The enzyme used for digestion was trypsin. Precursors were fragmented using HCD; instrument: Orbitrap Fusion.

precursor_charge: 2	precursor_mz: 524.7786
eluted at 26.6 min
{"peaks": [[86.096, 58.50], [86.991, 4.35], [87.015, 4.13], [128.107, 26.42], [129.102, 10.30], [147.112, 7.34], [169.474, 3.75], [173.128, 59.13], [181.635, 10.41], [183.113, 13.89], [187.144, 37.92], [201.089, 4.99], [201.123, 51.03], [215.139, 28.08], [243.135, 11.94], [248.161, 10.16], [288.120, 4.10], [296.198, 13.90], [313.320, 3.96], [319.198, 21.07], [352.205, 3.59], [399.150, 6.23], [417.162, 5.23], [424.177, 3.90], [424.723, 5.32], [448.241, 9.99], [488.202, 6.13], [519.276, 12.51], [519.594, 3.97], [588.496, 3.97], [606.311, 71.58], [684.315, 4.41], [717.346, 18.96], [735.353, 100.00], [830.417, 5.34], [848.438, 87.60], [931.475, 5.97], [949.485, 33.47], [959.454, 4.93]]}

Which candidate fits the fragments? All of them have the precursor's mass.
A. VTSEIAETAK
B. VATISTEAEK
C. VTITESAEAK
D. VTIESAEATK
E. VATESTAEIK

VTIESAEATK (D).

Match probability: 99%
Marked peaks: 147.11 [y1] | 248.16 [y2] | 319.20 [y3] | 448.24 [y4] | 519.28 [y5] | 606.31 [y6] | 735.35 [y7] | 848.44 [y8] | 424.72 [y8^2] | 949.49 [y9] | 201.12 [b2] | 129.10 [y1-H2O] | 717.35 [y7-H2O] | 931.48 [y9-H2O] | 183.11 [b2-H2O] | 296.20 [b3-H2O] | 173.13 [a2] | 187.14 [int(TI-CO)] | 201.09 [int(AE)] | 215.14 [int(TI)] | 243.14 [int(IE)] | 288.12 [int(ESA)] | 417.16 [int(ESAE)] | 86.10 [L/I immonium]